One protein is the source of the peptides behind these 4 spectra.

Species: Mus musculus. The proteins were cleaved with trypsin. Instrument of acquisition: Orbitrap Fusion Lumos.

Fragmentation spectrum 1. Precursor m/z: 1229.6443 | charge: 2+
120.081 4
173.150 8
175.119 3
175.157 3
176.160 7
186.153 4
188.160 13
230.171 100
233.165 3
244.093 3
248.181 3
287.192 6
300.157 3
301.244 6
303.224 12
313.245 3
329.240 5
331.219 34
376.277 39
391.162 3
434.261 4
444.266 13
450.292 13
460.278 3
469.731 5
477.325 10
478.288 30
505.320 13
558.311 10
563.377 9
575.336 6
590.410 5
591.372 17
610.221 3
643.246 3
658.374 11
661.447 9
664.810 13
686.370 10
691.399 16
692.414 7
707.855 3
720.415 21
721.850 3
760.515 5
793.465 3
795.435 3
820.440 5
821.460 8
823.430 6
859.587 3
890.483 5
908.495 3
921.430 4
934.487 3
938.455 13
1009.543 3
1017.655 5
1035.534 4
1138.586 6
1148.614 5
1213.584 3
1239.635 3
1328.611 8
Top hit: [TMT6plex]-TFLETSTETALTNEWEK[TMT6plex]
Posterior probability: 99%
Labelled peaks:
120.081 4 Imm-F
173.150 8 ?
175.119 3 ?
175.157 3 ?
176.160 7 ?
186.153 4 ?
188.160 13 ?
230.171 100 tag ion
233.165 3 ?
244.093 3 internal NE
248.181 3 ?
287.192 6 ?
300.157 3 ?
301.244 6 ?
303.224 12 a1
313.245 3 ?
329.240 5 ?
331.219 34 b1
376.277 39 y1
391.162 3 ?
434.261 4 ?
444.266 13 ?
450.292 13 a2
460.278 3 b2-H2O
469.731 5 ?
477.325 10 ?
478.288 30 b2
505.320 13 y2
558.311 10 ?
563.377 9 a3
575.336 6 ?
590.410 5 ?
591.372 17 b3
610.221 3 ?
643.246 3 ?
658.374 11 ?
661.447 9 ?
664.810 13 ?
686.370 10 ?
691.399 16 y3
692.414 7 ?
707.855 3 ?
720.415 21 b4
721.850 3 ?
760.515 5 ?
793.465 3 a5
795.435 3 ?
820.440 5 y4
821.460 8 b5
823.430 6 ?
859.587 3 ?
890.483 5 b6-H2O
908.495 3 b6
921.430 4 ?
934.487 3 y5
938.455 13 ?
1009.543 3 b7
1017.655 5 ?
1035.534 4 y6
1138.586 6 b8
1148.614 5 y7
1213.584 3 ?
1239.635 3 b9
1328.611 8 ?

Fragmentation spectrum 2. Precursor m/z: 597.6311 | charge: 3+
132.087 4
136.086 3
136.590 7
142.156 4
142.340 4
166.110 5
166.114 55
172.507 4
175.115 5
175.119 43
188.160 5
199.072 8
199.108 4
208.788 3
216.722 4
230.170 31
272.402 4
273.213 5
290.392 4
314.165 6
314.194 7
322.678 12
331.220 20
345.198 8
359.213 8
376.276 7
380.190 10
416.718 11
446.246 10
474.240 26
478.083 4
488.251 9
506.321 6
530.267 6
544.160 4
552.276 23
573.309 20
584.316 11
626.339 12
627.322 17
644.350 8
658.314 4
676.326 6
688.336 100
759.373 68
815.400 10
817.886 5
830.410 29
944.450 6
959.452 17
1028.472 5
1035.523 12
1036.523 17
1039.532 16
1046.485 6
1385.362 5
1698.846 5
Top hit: [TMT6plex]-DEVDAAESTPTDRR
Posterior probability: 99%
Labelled peaks:
132.087 4 ?
136.086 3 ?
136.590 7 ?
142.156 4 ?
142.340 4 ?
166.110 5 ?
166.114 55 y2++
172.507 4 ?
175.115 5 ?
175.119 43 y1
188.160 5 ?
199.072 8 ?
199.108 4 internal TP
208.788 3 ?
216.722 4 ?
230.170 31 tag ion
272.402 4 ?
273.213 5 ?
290.392 4 ?
314.165 6 y5-NH3++
314.194 7 y2-NH3
322.678 12 y5++
331.220 20 y2
345.198 8 b1
359.213 8 ?
376.276 7 ?
380.190 10 ?
416.718 11 y7++
446.246 10 y3
474.240 26 b2
478.083 4 ?
488.251 9 ?
506.321 6 ?
530.267 6 y4-NH3
544.160 4 ?
552.276 23 y10++
573.309 20 b3
584.316 11 ?
626.339 12 y5-H2O
627.322 17 y5-NH3
644.350 8 y5
658.314 4 ?
676.326 6 ?
688.336 100 b4
759.373 68 b5
815.400 10 y7-NH3
817.886 5 ?
830.410 29 b6
944.450 6 y8-NH3
959.452 17 b7
1028.472 5 b8-H2O
1035.523 12 ?
1036.523 17 ?
1039.532 16 ?
1046.485 6 b8
1385.362 5 ?
1698.846 5 ?

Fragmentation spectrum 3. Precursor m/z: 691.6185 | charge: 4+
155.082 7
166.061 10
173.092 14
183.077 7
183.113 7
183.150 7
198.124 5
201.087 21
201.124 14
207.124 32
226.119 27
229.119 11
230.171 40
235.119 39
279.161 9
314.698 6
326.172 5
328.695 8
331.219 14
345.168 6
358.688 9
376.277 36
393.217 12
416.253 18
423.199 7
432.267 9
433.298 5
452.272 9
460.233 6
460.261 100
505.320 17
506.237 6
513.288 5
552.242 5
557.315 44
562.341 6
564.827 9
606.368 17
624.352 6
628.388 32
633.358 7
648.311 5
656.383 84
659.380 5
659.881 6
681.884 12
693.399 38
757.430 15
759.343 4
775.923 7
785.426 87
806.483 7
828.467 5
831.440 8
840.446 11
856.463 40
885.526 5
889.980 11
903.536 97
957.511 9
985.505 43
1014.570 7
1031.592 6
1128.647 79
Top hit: [TMT6plex]-TEPVEAEVESTPHPQPLSTEK[TMT6plex]
Posterior probability: 99%
Labelled peaks:
155.082 7 ?
166.061 10 ?
173.092 14 internal EA-CO
183.077 7 internal EA-H2O
183.113 7 internal LS-H2O
183.150 7 ?
198.124 5 internal PQ-CO
201.087 21 internal EA
201.124 14 internal LS
207.124 32 internal PH-CO
226.119 27 internal PQ
229.119 11 internal VE
230.171 40 tag ion
235.119 39 internal PH
279.161 9 ?
314.698 6 ?
326.172 5 internal EPV
328.695 8 ?
331.219 14 b1
345.168 6 ?
358.688 9 ?
376.277 36 y1
393.217 12 ?
416.253 18 ?
423.199 7 internal STPH
432.267 9 a2
433.298 5 ?
452.272 9 y6++
460.233 6 internal PHPQ
460.261 100 b2
505.320 17 y2
506.237 6 ?
513.288 5 ?
552.242 5 ?
557.315 44 b3
562.341 6 ?
564.827 9 y8++
606.368 17 y3
624.352 6 y9-H2O++
628.388 32 a4
633.358 7 y9++
648.311 5 ?
656.383 84 b4
659.380 5 ?
659.881 6 ?
681.884 12 y10++
693.399 38 y4
757.430 15 a5
759.343 4 ?
775.923 7 y12++
785.426 87 b5
806.483 7 y5
828.467 5 a6
831.440 8 y13-H2O++
840.446 11 y13++
856.463 40 b6
885.526 5 y6-H2O
889.980 11 y14++
903.536 97 y6
957.511 9 a7
985.505 43 b7
1014.570 7 y7-NH3
1031.592 6 y7
1128.647 79 y8

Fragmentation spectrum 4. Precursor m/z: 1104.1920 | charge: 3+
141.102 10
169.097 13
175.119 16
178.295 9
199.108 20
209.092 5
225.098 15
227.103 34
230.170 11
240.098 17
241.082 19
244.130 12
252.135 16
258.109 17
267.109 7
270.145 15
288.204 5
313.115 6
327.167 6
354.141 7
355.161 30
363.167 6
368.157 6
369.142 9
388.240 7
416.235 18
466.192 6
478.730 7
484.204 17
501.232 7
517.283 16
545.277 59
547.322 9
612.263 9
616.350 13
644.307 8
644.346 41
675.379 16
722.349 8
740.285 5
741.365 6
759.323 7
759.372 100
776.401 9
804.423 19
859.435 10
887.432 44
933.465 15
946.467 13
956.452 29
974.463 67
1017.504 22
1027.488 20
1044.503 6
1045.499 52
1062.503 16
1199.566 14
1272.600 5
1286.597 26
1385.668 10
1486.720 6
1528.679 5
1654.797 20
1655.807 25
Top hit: [TMT6plex]-GEEVDQSAPEQEQPATVSHEEEQASTIR
Posterior probability: 99%
Labelled peaks:
141.102 10 internal AP-CO
169.097 13 internal AP
175.119 16 y1
178.295 9 ?
199.108 20 internal PE-CO
209.092 5 internal PE-H2O
225.098 15 internal SH
227.103 34 internal PE
230.170 11 tag ion
240.098 17 internal EQ-H2O
241.082 19 ?
244.130 12 ?
252.135 16 internal PAT-H2O
258.109 17 internal EQ
267.109 7 internal HE
270.145 15 internal PAT
288.204 5 y2
313.115 6 ?
327.167 6 ?
354.141 7 internal SHE
355.161 30 internal PEQ
363.167 6 ?
368.157 6 ?
369.142 9 ?
388.240 7 a2
416.235 18 b2
466.192 6 ?
478.730 7 ?
484.204 17 internal PEQE
501.232 7 ?
517.283 16 a3
545.277 59 b3
547.322 9 y5
612.263 9 internal PEQEQ
616.350 13 a4
644.307 8 ?
644.346 41 b4
675.379 16 y6
722.349 8 ?
740.285 5 ?
741.365 6 b5-H2O
759.323 7 ?
759.372 100 b5
776.401 9 ?
804.423 19 y7
859.435 10 a6
887.432 44 b6
933.465 15 y8
946.467 13 a7
956.452 29 y17++
974.463 67 b7
1017.504 22 a8
1027.488 20 b8-H2O
1044.503 6 y9-H2O
1045.499 52 b8
1062.503 16 y9
1199.566 14 y10
1272.600 5 ?
1286.597 26 y11
1385.668 10 y12
1486.720 6 y13
1528.679 5 ?
1654.797 20 y15
1655.807 25 y15 13C

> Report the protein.
Band 4.1-like protein 3 (Epb41l3, Q9WV92).

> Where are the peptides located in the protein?
TFLETSTETALTNEWEK (580-596), TEPVEAEVESTPHPQPLSTEK (669-689), DEVDAAESTPTDRR (717-730), GEEVDQSAPEQEQPATVSHEEEQASTIR (750-777).

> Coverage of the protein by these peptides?
Of 929 residues, they cover 80 (9%).